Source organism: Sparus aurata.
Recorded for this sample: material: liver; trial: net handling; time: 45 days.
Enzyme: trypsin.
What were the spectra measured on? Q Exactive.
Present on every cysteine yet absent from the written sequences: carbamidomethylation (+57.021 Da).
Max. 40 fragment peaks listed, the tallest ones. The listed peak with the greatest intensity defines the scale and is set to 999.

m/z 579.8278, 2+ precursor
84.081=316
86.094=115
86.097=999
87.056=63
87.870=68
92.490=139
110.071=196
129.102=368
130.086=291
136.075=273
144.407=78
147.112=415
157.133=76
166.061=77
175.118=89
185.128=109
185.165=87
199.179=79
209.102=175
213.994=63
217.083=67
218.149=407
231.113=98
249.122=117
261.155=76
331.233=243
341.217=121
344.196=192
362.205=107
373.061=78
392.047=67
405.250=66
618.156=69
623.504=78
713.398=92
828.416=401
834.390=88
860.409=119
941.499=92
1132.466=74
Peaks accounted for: y(1) +K at 147.112; y(2) +A at 218.149; y(3) +L at 331.233; b(2) +IA at 185.128; b(7) at 713.398; b(8) +D at 828.416; b(9) +L at 941.499; y(1)-18 at 129.102; y(1)-17 at 130.086; a(2) at 157.133; internal TD at 217.083; imm. K-17 at 84.081; imm. L/I at 86.097
Candidate: IARGDVTDLAK [99%]
Mods: none
Formula: C49H87N15O17
Precursor mass error: +0.5 ppm
Explained intensity: 58%
Backbone bonds with an ion: 5 of 10
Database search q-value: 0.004
Protein match: Si:ch211-153b23.5 (si:ch211-153b23.5, A0A671W9C1)
Measured neutral mass: 1157.641 Da
Stretches of unproven order: I1-A2, R3-T7